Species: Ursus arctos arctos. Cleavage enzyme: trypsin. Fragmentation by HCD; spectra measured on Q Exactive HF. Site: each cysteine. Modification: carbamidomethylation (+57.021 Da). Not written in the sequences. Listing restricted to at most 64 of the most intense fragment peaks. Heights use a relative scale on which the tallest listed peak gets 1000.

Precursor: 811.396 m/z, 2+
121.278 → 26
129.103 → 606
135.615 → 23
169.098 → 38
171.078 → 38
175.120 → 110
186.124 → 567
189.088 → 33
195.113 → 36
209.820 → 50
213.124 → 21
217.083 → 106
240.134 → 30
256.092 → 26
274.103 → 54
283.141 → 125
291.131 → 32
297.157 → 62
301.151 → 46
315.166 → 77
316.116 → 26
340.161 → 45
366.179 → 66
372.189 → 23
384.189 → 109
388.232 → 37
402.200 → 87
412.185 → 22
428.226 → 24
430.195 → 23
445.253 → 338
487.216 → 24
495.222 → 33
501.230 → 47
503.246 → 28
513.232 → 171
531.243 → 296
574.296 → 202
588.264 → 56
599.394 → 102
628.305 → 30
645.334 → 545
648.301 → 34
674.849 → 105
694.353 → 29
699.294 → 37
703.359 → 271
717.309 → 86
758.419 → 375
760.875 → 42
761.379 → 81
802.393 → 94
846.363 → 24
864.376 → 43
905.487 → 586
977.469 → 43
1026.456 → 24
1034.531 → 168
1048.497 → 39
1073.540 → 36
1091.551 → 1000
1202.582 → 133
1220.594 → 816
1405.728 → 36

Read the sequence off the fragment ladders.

Neutral mass 1620.777 Da (precursor m/z 811.396, 2+).

The y ions, taken from the C-terminus, build up from water plus a proton (19.018):
y1 175.120: +156.102 = R
y(n) 388.232: +213.112 = perhaps G + R, or N + V (order unknown)
y(n) 445.253: +57.021 = G
y(n) 574.296: +129.043 = E
y(n) 645.334: +71.038 = A
y(n) 758.419: +113.085 = L/I
y(n) 905.487: +147.068 = F
y(n) 1034.531: +129.044 = E
y(n) 1091.551: +57.020 = G
y(n) 1220.594: +129.043 = E
From the final y ion to the whole peptide (MH+): 401.19 = an unread stretch

For the b series, read from the N-terminus and start from a proton (1.007):
b2 217.083: +216.076 = perhaps D + T, or E + S (order unknown)
b3 274.103: +57.020 = G
b4 402.200: +128.097 = K
b5 531.243: +129.043 = E
b6 588.264: +57.021 = G
b7 717.309: +129.045 = E
b8 864.376: +147.067 = F
b9 977.469: +113.093 = L/I
b10 1048.497: +71.028 = A

So far the sequence reads [216.076 Da]GKEGEFLAEG[213.112 Da]R, with masses in place of the unread parts. I and L are not distinguished.

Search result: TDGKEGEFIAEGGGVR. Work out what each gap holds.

The gap of 216.076 is TD, calculated 216.075.
The gap of 213.112 is GGV, calculated 213.111.
Total: 1620.774 Da calculated, 1620.777 Da from the precursor.

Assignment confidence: confident, 99%
Fragment annotation:
* 175.120 = y1
* 186.124 = internal GK
* 189.088 = a2
* 217.083 = b2
* 256.092 = b3-H2O
* 274.103 = b3
* 297.157 = internal GKE-H2O
* 301.151 = internal DGK
* 315.166 = internal GKE
* 316.116 = internal EGE
* 372.189 = internal GKEG
* 384.189 = b4-H2O
* 388.232 = y4
* 402.200 = b4
* 428.226 = y5-NH3
* 430.195 = internal DGKE
* 445.253 = y5
* 503.246 = a5
* 513.232 = b5-H2O
* 531.243 = b5
* 574.296 = y6
* 588.264 = b6
* 628.305 = y7-NH3
* 645.334 = y7
* 674.849 = y13++
* 694.353 = y14-H2O++
* 699.294 = b7-H2O
* 703.359 = y14++
* 717.309 = b7
* 758.419 = y8
* 760.875 = y15++
* 802.393 = p-H2O++
* 846.363 = b8-H2O
* 864.376 = b8
* 905.487 = y9
* 977.469 = b9
* 1034.531 = y10
* 1048.497 = b10
* 1073.540 = y11-H2O
* 1091.551 = y11
* 1202.582 = y12-H2O
* 1220.594 = y12